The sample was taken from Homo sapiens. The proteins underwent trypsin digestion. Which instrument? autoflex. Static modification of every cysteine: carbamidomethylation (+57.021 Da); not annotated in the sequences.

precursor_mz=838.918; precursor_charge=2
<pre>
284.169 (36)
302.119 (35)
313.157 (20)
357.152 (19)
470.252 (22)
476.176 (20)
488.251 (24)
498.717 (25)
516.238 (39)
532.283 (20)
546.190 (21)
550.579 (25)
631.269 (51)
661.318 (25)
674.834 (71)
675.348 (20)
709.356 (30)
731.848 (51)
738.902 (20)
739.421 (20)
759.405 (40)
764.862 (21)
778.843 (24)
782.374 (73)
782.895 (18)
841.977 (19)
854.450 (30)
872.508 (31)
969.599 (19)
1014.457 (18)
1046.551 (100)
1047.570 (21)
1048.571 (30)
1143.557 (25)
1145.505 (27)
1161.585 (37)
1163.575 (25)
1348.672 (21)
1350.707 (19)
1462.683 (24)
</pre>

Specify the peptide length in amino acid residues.
It has 14 residues.

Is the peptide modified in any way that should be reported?
No, none to report.

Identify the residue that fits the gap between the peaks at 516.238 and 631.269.
Delta = 115.031; match: aspartate (D) (residue mass 115.027).

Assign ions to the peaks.
y2 (284.169), y4 (532.283), y6 (759.405), y7 (872.508), y9 (1046.551), y10 (1161.585), y12 (1462.683), y12++ (731.848), y13++ (782.374), b4 (516.238), b5 (631.269), y10-H2O (1143.557), b9-H2O (1014.457), int WDSS (476.176)

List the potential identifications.
- ITDWDSSINLTFHK - 99%

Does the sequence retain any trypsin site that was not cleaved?
No, none.